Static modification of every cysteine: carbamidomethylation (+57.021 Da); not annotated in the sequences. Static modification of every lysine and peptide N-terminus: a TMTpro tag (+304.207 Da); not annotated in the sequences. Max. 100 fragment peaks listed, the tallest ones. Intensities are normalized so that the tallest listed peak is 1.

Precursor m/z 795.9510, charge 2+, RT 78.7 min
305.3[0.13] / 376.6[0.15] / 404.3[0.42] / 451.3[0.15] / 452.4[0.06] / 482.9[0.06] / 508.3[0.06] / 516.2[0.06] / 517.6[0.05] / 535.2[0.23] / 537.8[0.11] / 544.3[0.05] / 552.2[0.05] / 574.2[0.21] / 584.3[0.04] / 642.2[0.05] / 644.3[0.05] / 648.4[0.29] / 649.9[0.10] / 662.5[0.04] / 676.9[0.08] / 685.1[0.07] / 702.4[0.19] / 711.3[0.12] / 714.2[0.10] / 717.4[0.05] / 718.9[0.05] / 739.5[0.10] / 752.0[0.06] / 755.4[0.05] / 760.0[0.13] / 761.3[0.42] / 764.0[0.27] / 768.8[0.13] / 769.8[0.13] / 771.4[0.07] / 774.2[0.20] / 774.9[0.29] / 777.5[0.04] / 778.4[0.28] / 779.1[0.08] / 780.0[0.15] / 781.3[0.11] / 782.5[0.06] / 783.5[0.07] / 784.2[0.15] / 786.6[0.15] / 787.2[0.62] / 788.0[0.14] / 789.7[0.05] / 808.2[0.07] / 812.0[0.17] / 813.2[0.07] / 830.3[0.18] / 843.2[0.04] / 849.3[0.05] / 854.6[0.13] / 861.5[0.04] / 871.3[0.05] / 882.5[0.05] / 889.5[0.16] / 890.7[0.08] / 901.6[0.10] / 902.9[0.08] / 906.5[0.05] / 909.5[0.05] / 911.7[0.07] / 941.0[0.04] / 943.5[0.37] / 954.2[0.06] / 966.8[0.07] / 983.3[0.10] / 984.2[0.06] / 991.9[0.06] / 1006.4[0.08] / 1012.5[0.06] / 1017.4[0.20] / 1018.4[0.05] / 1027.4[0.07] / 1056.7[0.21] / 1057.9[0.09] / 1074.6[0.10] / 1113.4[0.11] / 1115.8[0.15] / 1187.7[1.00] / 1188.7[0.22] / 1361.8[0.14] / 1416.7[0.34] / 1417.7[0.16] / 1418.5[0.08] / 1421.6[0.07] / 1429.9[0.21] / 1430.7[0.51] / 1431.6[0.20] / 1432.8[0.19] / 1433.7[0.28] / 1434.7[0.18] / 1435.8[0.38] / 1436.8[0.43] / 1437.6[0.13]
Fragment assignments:
y5	574.2
y6 +Q	702.4
y7 +Q	830.3
y8 +L	943.5
y9 +L	1056.7
y10 +M	1187.7
b2 +VM	535.2
b3 +L	648.4
b4 +L	761.3
b5 +Q	889.5
b7 +QG	1074.6
b10 +LND	1416.7
b1 or y3	404.3
prec-H2O 2+	787.2
b5 13C	890.7
y9 13C	1057.9
y10 13C	1188.7
b10 13C	1417.7
Suggested sequence: VMLLQQGLNDR
Estimated confidence: 99%
Not ruled out: none close
Modifications: only the fixed ones | Elemental formula: C62[13C]7H120N18[15N]2O20S | Calculated mass: 1589.8884 Da | Mass error: -0.6 ppm | Backbone bonds with an ion: 8 of 10 | Protein match: Condensin complex subunit 3 (NCAPG, Q9BPX3) | Protein positions: 247-257 | Protein's organism: Homo sapiens | Stretches of unproven order: L8-D10

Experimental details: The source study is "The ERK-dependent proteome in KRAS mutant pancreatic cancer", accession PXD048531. The sample comes from Homo sapiens. Sample conditions: material: cultured cells; health: pancreatic ductal adenocarcinoma (KRAS mutant); extract: total peptides (global proteome); multiplexed conditions: SCH772984 1 uM vs vehicle (DMSO), 1 h and 24 h; fraction: 16. Digestion was done with trypsin. Instrument and fragmentation method: Orbitrap Fusion Lumos, CID. The fragment scans are low resolution (about ±0.5 m/z).